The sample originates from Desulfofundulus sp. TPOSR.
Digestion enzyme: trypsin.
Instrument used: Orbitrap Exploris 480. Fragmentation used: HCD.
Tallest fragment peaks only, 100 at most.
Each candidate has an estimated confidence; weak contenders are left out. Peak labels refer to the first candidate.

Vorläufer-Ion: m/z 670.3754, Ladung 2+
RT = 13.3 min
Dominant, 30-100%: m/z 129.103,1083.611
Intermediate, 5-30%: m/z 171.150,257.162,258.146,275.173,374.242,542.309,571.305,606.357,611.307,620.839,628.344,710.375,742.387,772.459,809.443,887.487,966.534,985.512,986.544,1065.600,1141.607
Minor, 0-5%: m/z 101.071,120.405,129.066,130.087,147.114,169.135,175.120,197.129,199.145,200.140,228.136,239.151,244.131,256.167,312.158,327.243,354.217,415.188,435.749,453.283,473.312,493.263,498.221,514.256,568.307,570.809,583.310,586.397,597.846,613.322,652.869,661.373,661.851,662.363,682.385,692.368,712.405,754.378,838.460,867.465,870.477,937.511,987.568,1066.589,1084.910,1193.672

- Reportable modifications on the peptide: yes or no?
  No, none to report.

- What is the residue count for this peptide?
  Its length is 12 residues.

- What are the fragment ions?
  171.150	a2
175.120	y1
199.145	b2
256.167	b3
435.749	y7++
493.263	y8++
571.305	y10++
583.310	b11++
620.839	y11++
628.344	y5
661.373	precursor-H2O++
661.851	precursor-NH3++
712.405	b7
742.387	y6
809.443	b8
870.477	y7
985.512	y8
1141.607	y10

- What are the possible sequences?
  VVGVDKNPENLR
Est. probability: 99%
Lower-ranked matches: none found

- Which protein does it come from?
  Prephenate dehydrogenase (SAMN02745219_02017, A0A1M6HH76, Desulfofundulus thermosubterraneus), residues 30 to 41.

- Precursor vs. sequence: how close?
  Expected m/z 670.3701; deviation +8.0 ppm.